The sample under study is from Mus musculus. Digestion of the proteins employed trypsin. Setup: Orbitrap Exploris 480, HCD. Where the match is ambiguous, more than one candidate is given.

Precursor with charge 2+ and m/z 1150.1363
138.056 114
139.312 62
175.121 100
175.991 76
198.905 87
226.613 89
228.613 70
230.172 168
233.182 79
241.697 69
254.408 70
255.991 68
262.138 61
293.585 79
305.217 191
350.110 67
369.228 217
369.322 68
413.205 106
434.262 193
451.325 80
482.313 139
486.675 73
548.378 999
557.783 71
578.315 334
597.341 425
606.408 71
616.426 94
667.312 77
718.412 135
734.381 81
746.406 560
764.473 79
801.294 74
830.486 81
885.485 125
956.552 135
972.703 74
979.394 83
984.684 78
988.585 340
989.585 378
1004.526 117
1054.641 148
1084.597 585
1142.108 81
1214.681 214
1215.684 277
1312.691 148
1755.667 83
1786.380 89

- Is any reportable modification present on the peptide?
  Yes: a TMTpro tag on the N-terminus and a TMTpro tag on K17.

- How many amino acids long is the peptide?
  Number of residues: 17.

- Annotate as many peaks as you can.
  451.325 (y1 +K(tmtpro)), 548.378 (y2 +P), 988.585 (y7), 1214.681 (y9 +PE), 434.262 (b1 +(tmtpro)-E), 578.315 (b3 +GS), 746.406 (b5 +PA), 956.552 (b7 +PL), 718.412 (a5), 305.217 (whole tag), 989.585 (y7 iso1), 1215.684 (y9 iso1)

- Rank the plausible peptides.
  (tmtpro)-EGSPAPLEPEPGASQPK(tmtpro)
Confidence: very strong
Other possibilities: none in contention

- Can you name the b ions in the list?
  b1, b3, b5 and b7.

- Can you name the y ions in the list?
  y1, y2, y7 and y9.